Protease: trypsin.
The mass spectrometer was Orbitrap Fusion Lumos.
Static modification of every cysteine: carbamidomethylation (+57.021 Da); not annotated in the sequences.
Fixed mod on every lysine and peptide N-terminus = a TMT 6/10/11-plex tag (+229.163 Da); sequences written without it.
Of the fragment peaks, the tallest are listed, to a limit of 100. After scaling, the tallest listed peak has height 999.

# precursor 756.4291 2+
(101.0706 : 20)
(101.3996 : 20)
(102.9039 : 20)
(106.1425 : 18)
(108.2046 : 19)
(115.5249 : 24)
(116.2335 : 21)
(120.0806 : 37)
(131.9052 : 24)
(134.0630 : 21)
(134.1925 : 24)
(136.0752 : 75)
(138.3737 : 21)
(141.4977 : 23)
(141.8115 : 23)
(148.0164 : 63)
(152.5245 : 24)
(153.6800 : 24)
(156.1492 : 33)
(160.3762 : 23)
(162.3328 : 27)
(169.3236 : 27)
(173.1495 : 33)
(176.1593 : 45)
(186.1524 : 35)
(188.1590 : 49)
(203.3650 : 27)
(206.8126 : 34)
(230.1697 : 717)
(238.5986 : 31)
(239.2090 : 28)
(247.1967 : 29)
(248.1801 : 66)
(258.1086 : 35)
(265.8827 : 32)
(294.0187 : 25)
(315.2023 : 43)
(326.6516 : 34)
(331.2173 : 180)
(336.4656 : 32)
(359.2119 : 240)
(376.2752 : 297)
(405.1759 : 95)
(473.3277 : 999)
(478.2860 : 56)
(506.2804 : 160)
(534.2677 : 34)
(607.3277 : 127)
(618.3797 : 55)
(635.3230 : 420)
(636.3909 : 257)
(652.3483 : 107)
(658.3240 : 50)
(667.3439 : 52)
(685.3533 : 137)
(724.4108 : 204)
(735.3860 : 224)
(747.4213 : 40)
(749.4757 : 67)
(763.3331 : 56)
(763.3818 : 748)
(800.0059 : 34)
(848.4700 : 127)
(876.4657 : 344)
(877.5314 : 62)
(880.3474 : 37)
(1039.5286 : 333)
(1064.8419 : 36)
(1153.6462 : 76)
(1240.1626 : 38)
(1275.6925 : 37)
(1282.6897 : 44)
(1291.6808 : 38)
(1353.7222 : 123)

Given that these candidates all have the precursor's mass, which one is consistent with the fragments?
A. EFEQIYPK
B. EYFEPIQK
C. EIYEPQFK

A; EFEQIYPK. b and y ions matched to peaks: 12 for A, 3 for B and 3 for C.

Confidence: 99%
Peak labels:
- y1, 376.28
- y2, 473.33
- y3, 636.39
- y4, 749.48
- y5, 877.53
- y7, 1153.65
- b1, 359.21
- b2, 506.28
- b3, 635.32
- b4, 763.38
- b5, 876.47
- b6, 1039.53
- y3-H2O, 618.38
- a1, 331.22
- a2, 478.29
- a3, 607.33
- a4, 735.39
- a5, 848.47
- precursor-H2O²⁺, 747.42
- int EQ, 258.11
- int FEQ, 405.18
- immonium Q, 101.07
- immonium F, 120.08
- immonium Y, 136.08
- intact tag, 230.17